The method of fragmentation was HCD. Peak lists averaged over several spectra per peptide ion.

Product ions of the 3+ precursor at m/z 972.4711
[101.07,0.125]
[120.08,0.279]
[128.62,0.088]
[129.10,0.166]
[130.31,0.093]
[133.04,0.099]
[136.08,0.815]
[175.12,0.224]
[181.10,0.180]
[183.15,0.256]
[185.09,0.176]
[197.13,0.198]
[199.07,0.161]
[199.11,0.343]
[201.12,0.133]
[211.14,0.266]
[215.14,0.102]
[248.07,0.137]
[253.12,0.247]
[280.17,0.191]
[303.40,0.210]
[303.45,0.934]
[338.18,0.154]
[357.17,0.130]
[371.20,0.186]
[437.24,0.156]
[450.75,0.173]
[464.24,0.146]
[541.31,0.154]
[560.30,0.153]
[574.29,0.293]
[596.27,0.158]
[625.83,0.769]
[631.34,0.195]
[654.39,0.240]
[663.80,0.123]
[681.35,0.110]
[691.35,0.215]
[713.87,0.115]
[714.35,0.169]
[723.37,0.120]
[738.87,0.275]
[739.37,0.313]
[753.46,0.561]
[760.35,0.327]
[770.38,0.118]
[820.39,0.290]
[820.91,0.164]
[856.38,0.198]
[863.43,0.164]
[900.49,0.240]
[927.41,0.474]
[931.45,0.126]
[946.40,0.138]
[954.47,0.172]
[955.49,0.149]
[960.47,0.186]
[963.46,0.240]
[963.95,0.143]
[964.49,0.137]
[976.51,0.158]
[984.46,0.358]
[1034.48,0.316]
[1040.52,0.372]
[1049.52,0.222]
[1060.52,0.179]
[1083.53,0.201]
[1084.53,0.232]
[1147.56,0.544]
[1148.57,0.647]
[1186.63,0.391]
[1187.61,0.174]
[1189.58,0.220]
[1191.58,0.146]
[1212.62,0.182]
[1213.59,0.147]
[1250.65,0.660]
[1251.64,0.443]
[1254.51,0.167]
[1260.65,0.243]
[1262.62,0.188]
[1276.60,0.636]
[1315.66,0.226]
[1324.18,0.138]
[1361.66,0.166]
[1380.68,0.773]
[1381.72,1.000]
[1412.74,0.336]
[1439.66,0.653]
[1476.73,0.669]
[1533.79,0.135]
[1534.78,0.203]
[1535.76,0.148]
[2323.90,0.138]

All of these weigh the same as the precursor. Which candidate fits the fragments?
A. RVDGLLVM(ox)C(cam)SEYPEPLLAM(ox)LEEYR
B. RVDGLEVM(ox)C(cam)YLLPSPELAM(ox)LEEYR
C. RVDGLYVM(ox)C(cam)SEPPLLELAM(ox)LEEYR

Option A. Series b and y, matched ions: 22 for A, 8 for B and 9 for C.

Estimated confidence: 99%
Fragment ions: 120.08 [b2-NH3²⁺], 133.04 [imm C(cam)], 136.08 [imm Y], 175.12 [y1], 183.15 [internal-PL-CO], 211.14 [internal-PL], 248.07 [internal-C(cam)S], 338.18 [y2], 371.20 [b3], 437.24 [internal-PEPL], 450.75 [b8²⁺], 541.31 [b5], 574.29 [b10²⁺], 596.27 [y4], 625.83 [y10²⁺], 654.39 [b6], 681.35 [y11-H2O²⁺], 691.35 [y5-H2O], 738.87 [y12²⁺], 739.37 [y12²⁺ isotope], 753.46 [b7], 760.35 [b13-NH3²⁺], 820.39 [y13²⁺], 856.38 [y6], 863.43 [y7-CH4SO], 900.49 [b8], 927.41 [y7], 976.51 [y8-CH4SO], 1040.52 [y8], 1060.52 [b9], 1147.56 [b10], 1148.57 [b10 isotope], 1186.63 [y10-CH4SO], 1212.62 [b11-CH4SO], 1250.65 [y10], 1251.64 [y10 isotope], 1276.60 [b11], 1361.66 [y11-H2O], 1412.74 [y12-CH4SO], 1439.66 [b12], 1476.73 [y12]